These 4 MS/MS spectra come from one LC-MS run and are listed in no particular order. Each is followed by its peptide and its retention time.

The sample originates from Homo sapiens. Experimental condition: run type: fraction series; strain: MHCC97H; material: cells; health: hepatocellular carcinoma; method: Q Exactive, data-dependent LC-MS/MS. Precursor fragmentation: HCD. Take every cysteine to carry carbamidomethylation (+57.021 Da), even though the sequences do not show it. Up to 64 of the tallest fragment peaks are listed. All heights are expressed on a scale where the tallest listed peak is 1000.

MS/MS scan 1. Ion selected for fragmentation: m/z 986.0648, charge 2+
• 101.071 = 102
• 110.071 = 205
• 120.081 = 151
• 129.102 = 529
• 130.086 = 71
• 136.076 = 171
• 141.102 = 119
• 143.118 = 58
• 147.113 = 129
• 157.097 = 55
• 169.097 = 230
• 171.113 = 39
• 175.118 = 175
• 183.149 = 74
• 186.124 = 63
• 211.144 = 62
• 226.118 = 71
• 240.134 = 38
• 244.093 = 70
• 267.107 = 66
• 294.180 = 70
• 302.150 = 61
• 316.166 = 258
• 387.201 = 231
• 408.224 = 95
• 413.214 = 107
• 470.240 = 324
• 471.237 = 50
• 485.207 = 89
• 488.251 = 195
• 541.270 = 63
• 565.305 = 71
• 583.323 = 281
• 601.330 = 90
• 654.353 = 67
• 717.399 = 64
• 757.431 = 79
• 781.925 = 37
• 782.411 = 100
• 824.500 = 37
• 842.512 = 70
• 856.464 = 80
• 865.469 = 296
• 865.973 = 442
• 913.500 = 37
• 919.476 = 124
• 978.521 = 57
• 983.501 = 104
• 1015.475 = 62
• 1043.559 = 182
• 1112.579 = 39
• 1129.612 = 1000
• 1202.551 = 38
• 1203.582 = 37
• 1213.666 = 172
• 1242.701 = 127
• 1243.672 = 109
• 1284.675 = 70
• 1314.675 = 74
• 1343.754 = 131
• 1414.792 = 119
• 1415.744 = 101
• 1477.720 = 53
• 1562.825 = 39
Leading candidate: KLPAFATIPIHQLQHEK [99%]
Peak labels:
101.07 imm. Q
110.07 imm. H
120.08 imm. F
129.10 y1-H2O
130.09 y1-NH3
147.11 y1
316.17 int(PAF)
387.20 int(PAFA)
413.21 y3
488.25 int(PAFAT)
541.27 y4
565.31 y9++
654.35 y5
717.40 int(PIHQLQ)
782.41 y6
824.50 b8-H2O
842.51 b8
856.46 y15-H2O++
865.47 y15++
865.97 y15++ 13C
913.50 y16-NH3++
919.48 y7
1112.58 y9-NH3
1129.61 y9
1242.70 y10
1343.75 y11
1414.79 y12
Recorded at 36.3 min

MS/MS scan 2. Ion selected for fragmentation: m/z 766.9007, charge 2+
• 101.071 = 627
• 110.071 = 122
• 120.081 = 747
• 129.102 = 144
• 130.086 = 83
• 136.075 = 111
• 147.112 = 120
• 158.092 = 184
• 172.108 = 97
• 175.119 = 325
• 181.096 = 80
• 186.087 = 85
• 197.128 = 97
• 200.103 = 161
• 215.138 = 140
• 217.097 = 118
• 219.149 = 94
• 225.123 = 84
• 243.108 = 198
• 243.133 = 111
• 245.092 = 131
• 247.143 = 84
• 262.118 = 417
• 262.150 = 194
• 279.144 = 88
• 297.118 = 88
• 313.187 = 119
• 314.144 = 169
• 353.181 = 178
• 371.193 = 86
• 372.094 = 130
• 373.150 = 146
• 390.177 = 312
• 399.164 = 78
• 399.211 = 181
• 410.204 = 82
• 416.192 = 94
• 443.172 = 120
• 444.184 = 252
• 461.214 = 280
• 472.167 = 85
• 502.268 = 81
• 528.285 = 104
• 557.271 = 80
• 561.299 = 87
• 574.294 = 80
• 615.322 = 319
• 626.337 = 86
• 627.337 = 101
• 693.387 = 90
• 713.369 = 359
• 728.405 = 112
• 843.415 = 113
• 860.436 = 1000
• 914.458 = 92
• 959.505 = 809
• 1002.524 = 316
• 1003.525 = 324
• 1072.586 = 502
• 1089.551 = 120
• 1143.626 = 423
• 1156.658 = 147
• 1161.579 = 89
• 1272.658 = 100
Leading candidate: FNQALVFSNLHSR [99%]
Peak labels:
101.07 imm. Q
110.07 imm. H
120.08 imm. F
158.09 y1-NH3
172.11 int(QA-CO)
175.12 y1
200.10 int(QA)
219.15 int(VF-CO)
243.11 int(NQ)
245.09 b2-NH3
247.14 int(VF)
262.12 b2
262.15 y2
313.19 int(QAL)
314.14 int(NQA)
373.15 b3-NH3
390.18 b3
399.21 y3
444.18 b4-NH3
461.21 b4
528.29 y9-NH3++
557.27 b5-NH3
574.29 b5
626.34 y5
713.37 y6
843.42 y7-NH3
860.44 y7
959.51 y8
1072.59 y9
1143.63 y10
Recorded at 34.1 min

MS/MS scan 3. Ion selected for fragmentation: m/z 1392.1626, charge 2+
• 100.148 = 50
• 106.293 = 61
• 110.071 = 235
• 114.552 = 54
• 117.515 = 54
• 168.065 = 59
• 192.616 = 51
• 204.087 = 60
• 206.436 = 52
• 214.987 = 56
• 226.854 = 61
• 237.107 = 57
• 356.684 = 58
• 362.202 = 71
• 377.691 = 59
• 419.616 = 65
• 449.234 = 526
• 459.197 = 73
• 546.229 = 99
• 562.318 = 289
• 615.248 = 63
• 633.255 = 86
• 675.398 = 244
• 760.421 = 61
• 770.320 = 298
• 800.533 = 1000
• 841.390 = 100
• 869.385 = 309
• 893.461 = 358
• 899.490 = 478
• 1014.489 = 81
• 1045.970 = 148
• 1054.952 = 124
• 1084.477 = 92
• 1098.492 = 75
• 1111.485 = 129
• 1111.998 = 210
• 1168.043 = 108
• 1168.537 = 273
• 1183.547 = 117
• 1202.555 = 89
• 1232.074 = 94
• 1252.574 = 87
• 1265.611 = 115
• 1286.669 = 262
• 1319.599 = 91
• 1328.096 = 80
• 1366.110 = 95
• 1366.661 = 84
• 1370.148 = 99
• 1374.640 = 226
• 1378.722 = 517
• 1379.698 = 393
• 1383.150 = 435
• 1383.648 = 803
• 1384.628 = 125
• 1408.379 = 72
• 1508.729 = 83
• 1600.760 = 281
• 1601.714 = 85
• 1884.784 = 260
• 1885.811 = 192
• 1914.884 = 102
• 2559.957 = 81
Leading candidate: YSAHSSHVTNVSFTHNDSHLISTGGK [99%]
Peak labels:
110.07 imm. H
362.20 y4
449.23 y5
459.20 b4
546.23 b5
562.32 y6
615.25 b6-H2O
633.26 b6
675.40 y7
770.32 b7
841.39 a8
869.39 b8
899.49 y9
1054.95 b19++
1084.48 b10
1111.49 b20++
1168.04 b21++
1168.54 b21++ 13C
1183.55 b11
1202.56 b22-H2O++
1252.57 b12-H2O
1265.61 y12
1366.66 y13
1383.15 precursor-H2O++
1383.65 precursor-NH3++
1600.76 y15
Recorded at 25.6 min

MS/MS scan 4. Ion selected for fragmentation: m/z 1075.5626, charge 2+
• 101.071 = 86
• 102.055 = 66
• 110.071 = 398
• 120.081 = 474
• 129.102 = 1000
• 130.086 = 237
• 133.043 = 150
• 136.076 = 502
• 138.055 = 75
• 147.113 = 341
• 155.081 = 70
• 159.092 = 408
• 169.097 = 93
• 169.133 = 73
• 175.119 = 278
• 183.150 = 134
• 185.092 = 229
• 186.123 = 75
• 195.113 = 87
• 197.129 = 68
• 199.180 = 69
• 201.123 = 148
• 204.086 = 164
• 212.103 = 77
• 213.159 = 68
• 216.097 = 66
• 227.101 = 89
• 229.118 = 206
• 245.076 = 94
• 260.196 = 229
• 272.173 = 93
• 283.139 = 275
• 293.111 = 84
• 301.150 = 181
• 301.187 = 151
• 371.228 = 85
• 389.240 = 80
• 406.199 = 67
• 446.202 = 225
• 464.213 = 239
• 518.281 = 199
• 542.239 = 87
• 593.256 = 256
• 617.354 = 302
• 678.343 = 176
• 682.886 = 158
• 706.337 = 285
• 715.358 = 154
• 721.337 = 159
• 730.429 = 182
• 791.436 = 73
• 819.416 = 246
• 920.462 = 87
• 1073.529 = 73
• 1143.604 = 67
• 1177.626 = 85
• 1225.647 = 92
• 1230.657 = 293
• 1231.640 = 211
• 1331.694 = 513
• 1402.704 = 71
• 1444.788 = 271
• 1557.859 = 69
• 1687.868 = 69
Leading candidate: DGKYELLTSANEVIVEEIK [99%]
Peak labels:
102.06 imm. E
129.10 y1-H2O
130.09 y1-NH3
136.08 imm. Y
147.11 y1
186.12 int(GK)
201.12 int(EV-CO)
213.16 int(VI)
229.12 int(EV)
260.20 y2
283.14 b3-H2O
293.11 int(YE)
301.15 b3
371.23 y3-H2O
389.24 y3
406.20 int(YEL)
446.20 b4-H2O
464.21 b4
518.28 y4
593.26 b5
617.35 y5
678.34 a6
706.34 b6
730.43 y6
819.42 b7
920.46 b8
1143.60 y10
1230.66 y11
1331.69 y12
1402.70 b13-H2O
1444.79 y13
1557.86 y14
Recorded at 42.6 min